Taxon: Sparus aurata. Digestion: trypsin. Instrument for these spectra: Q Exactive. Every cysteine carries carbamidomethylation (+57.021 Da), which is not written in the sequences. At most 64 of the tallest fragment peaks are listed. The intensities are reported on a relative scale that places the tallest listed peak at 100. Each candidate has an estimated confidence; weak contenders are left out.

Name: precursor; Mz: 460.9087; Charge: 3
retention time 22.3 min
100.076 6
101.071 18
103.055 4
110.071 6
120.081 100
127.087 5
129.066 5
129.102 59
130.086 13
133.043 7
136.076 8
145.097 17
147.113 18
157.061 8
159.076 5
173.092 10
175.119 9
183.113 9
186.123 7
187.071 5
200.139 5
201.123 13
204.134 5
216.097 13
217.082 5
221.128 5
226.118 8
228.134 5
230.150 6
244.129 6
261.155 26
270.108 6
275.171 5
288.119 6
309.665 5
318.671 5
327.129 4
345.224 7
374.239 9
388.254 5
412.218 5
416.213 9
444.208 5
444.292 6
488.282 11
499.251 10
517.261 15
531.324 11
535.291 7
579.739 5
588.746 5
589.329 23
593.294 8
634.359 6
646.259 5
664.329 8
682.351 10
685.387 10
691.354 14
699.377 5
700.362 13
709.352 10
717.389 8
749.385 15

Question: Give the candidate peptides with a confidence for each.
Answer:
1. TKADTFQTNINK (0.99)

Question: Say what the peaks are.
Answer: 101.071 -> imm(Q) | 120.081 -> imm(F) | 129.102 -> y1-H2O | 130.086 -> y1-NH3 | 147.113 -> y1 | 159.076 -> int(AD-CO) | 187.071 -> int(AD) | 200.139 -> int(KA) | 216.097 -> int(TN) | 217.082 -> int(DT) | 228.134 -> int(NI) | 230.150 -> b2 | 244.129 -> y2-NH3 | 261.155 -> y2 | 270.108 -> int(ADT-H2O) | 288.119 -> int(ADT) | 374.239 -> y3 | 416.213 -> b4 | 488.282 -> y4 | 499.251 -> b5-H2O | 517.261 -> b5 | 589.329 -> y5 | 664.329 -> b6 | 699.377 -> y6-H2O | 700.362 -> y6-NH3 | 717.389 -> y6

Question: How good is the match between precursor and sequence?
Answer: That is an error of -0.2 ppm, since the calculated m/z is 460.9088.

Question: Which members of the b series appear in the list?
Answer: b2, b4, b5 and b6.

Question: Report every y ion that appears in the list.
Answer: y1, y2, y3, y4, y5 and y6.